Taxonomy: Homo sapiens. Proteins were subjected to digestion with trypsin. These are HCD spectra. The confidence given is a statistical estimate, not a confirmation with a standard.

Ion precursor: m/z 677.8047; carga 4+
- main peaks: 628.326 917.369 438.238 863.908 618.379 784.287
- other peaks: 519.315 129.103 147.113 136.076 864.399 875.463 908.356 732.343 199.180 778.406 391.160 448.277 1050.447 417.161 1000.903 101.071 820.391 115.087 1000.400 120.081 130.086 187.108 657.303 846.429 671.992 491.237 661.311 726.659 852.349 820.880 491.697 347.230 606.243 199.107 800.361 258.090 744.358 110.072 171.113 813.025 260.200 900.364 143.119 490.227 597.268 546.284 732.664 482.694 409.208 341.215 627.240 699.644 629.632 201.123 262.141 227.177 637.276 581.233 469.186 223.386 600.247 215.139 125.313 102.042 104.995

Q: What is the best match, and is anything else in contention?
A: GSQDHSGDPTSGDRGYTDPC(cam)VATSLK
Certainty: 0.99

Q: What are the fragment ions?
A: 101.071 -> imm Q | 110.072 -> imm H | 129.103 -> y_1-H2O | 130.086 -> y_1-NH3 | 136.076 -> imm Y | 143.119 -> int VA-CO | 147.113 -> y_1 | 171.113 -> int VA | 199.107 -> int PT | 201.123 -> int SL | 258.090 -> int PC(cam) | 260.200 -> y_2 | 347.230 -> y_3 | 438.238 -> y_8++ | 448.277 -> y_4 | 482.694 -> b_10-H2O++ | 491.697 -> b_10++ | 519.315 -> y_5 | 618.379 -> y_6 | 778.406 -> y_7 | 784.287 -> b_8 | 820.391 -> y_15++ | 863.908 -> y_16++ | 875.463 -> y_8 | 908.356 -> b_18-H2O++ | 917.369 -> b_18++

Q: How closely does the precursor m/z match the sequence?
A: Calc. m/z 677.8018, error +4.3 ppm.

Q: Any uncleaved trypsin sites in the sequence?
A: Number missed: 1, directly after R14.